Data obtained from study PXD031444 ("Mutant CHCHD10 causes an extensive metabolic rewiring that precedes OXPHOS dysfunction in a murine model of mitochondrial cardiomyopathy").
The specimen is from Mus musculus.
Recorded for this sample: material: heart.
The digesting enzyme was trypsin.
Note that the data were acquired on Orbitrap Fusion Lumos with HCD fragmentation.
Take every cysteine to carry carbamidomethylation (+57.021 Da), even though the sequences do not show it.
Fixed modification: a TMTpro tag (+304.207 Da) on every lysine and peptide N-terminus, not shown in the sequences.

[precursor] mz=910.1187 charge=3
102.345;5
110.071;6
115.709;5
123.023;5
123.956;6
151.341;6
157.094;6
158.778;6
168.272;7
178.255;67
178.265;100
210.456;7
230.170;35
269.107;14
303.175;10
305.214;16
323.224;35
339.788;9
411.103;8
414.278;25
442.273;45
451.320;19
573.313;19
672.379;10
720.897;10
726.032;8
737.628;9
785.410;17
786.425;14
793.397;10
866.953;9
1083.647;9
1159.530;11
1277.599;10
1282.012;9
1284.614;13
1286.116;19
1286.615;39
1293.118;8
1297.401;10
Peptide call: HMVNEEDENQDRETVFK
Estimated confidence: 99%
Other candidates: none found
PTMs: only the fixed ones | Chemical formula: C103[13C]14H184N28[15N]4O40S | Mass error: -2.8 ppm | Bonds covered: 8 of 16 | Source protein: Nexilin (Nexn, Q7TPW1) | Residues: 218-234 | Observed mass: 2727.334 Da | Residues the ladder does not order: E5-D7, N9-D11, R12-F16
Peak labels:
442.273	b1+
414.278	a1+
451.320	y1+
573.313	b2+
785.410	y10++
305.214	cleaved tag
786.425	b4+
1159.530	b7+
720.897	y9++
672.379	b3+
1083.647	y6+
110.071	immonium H